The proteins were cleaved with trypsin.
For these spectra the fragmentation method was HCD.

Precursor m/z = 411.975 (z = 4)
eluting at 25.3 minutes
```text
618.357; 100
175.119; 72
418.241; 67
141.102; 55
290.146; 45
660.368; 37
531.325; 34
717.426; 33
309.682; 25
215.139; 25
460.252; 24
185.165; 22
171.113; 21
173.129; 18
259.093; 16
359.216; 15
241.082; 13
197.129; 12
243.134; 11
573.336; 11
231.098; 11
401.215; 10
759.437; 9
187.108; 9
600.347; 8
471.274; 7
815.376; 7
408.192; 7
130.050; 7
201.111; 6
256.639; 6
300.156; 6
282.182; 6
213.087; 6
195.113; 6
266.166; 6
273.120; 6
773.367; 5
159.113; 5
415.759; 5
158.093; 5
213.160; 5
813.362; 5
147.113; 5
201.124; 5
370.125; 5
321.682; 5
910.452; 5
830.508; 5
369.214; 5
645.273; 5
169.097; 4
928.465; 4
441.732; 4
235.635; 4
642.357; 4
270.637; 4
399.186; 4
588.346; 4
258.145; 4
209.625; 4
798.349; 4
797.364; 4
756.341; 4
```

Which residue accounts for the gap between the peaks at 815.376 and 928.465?
The distance between the peaks is 113.089, which fits the residue mass of leucine or isoleucine (L/I), 113.084.

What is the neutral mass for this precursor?
Multiplying (m/z − 1.00728) by 4 gives a neutral mass of 1643.871 Da.

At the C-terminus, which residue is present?
Arginine, i.e. R.

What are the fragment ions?
y1 +R: 175.119
y2 +D: 290.146
y3 +K: 418.241
y3++: 209.625
y4 +L: 531.325
y4++: 266.166
y5 +S: 618.357
y5++: 309.682
y6 +V: 717.426
y6++: 359.216
y7 +L: 830.508
y7++: 415.759
b1 +[+42.0106]-K: 171.113
b6: 815.376
b6++: 408.192
b7 +L: 928.465
y1-NH3: 158.093
y2-NH3: 273.120
y3-NH3: 401.215
y3-NH3++: 201.111
y5-H2O: 600.347
y8-H2O++: 471.274
b2-NH3: 282.182
b2-H2O++: 141.102
b4-NH3++: 270.637
b6-H2O: 797.364
b6-NH3: 798.349
b6-H2O++: 399.186
b7-H2O: 910.452
int(VS-CO): 159.113
int(VS-H2O): 169.097
int(SL-CO): 173.129
int(LV-CO): 185.165
int(VS): 187.108
int(SL): 201.124
int(LV): 213.160
int(EL-CO): 215.139
int(EE-CO): 231.098
int(EE-H2O): 241.082
int(EL): 243.134
int(KE): 258.145
int(EE): 259.093

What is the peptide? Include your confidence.
[+42.0106]-KKEEEELVSLKDR
Conf.: almost certain, 99%
Runners-up: none close

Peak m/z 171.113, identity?
The peak at m/z 171.113 is b1: the first residue (K), charge 1+.

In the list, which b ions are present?
b1, b6 and b7.

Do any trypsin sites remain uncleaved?
Cleavage was missed after K1, K2 and K11, for a total of 3.